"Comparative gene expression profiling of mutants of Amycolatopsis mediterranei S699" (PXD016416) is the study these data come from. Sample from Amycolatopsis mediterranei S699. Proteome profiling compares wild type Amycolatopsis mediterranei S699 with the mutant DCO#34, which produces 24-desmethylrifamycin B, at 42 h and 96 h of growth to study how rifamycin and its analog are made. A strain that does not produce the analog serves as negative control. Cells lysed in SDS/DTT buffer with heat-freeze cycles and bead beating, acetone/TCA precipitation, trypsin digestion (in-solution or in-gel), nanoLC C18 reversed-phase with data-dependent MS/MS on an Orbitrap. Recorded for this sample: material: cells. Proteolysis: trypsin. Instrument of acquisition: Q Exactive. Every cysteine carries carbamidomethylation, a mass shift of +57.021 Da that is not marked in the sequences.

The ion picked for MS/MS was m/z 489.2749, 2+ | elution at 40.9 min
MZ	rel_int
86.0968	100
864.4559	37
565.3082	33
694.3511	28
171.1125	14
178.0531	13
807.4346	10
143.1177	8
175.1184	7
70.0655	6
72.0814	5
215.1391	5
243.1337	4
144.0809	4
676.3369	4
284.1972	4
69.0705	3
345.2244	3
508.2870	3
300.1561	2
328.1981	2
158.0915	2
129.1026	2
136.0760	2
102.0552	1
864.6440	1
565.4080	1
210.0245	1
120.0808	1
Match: IGLEGYGLR
Posterior probability: 99%
Next best: none
Formula: C44H72N12O13
Error: +1.1 ppm
Intensity explained: 88%
Bonds covered: 7 of 8
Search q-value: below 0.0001
Source protein: Riboflavin biosynthesis protein RibBA (ribBA, A0A9R0NVB0)
Protein's organism: Amycolatopsis mediterranei
Matched peaks:
86.0968,L/I immonium
102.0552,E immonium
136.0760,Y immonium
143.1177,a2
158.0915,y1-NH3
171.1125,b2
175.1184,y1
215.1391,int LE-CO
243.1337,int LE
284.1972,b3
300.1561,int GLE
328.1981,y3-NH3
345.2244,y3
508.2870,y4
565.3082,y5
676.3369,y6-H2O
694.3511,y6
807.4346,y7
864.4559,y8